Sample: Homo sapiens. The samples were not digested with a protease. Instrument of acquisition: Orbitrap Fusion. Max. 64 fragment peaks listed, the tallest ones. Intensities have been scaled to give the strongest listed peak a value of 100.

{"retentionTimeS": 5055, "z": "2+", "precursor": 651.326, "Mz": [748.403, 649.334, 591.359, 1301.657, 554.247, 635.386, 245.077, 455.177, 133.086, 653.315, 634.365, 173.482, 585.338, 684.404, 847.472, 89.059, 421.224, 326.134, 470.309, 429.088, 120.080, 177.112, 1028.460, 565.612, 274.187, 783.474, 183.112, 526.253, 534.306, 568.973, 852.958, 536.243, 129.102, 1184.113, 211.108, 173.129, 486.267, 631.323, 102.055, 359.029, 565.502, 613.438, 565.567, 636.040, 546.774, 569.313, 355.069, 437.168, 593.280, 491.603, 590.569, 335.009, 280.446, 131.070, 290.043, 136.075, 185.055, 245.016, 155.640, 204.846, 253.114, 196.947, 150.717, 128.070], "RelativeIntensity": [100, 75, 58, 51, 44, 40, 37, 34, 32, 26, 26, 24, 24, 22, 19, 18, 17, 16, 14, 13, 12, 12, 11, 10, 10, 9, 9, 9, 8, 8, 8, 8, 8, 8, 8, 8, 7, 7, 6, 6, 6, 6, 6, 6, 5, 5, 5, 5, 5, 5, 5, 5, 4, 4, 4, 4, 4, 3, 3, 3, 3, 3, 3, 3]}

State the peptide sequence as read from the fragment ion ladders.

The precursor ion (m/z 651.326, charge 2+) has a neutral mass of 1300.637 Da.

Starting from water plus a proton (19.018), the y series reads from the C-terminus:
y2 274.187: +255.169 = possibly R + V
y3 421.224: +147.037 = M(+15.99)
y4 534.306: +113.082 = L/I
y5 649.334: +115.028 = D
y6 748.403: +99.069 = V
y7 847.472: +99.069 = V
Between the last y ion and the whole peptide (MH+): 454.17 = an unread stretch

Beginning at a proton (1.007), read the b ions from the N-terminus:
b? 211.108: +210.101 = an unread stretch
b? 326.134: +115.026 = D
b? 455.177: +129.043 = E
b? 554.247: +99.070 = V
b? 653.315: +99.068 = V
b? 1028.460: +375.145 = an unread stretch
The gap from the last b ion to the whole peptide (MH+, less water) is 255.17, which corresponds to possibly R + V

So far the sequence reads [210.101]DEVVDLM[Oxidation][255.169], with masses in place of the unread parts. I and L are not distinguished.

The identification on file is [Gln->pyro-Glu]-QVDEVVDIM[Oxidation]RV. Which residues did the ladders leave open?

210.101 = [Gln->pyro-Glu]-QV (calculated 210.100)
255.169 = RV (calculated 255.170)
The peptide's calculated mass is 1300.633 Da.

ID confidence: high
Explained peaks: {"y2": 274.187, "y3": 421.224, "y4": 534.306, "y5": 649.334, "y6": 748.403, "y7": 847.472, "b2": 211.108, "b3": 326.134, "b4": 455.177, "b5": 554.247, "b6": 653.315, "b9": 1028.460, "y4-CH4SO": 470.309, "y5-CH4SO": 585.338, "y5-H2O": 631.323, "y6-CH4SO": 684.404, "y7-CH4SO": 783.474, "b4-H2O": 437.168, "a2": 183.112, "a5": 526.253, "internal DE": 245.077, "imm. E": 102.055}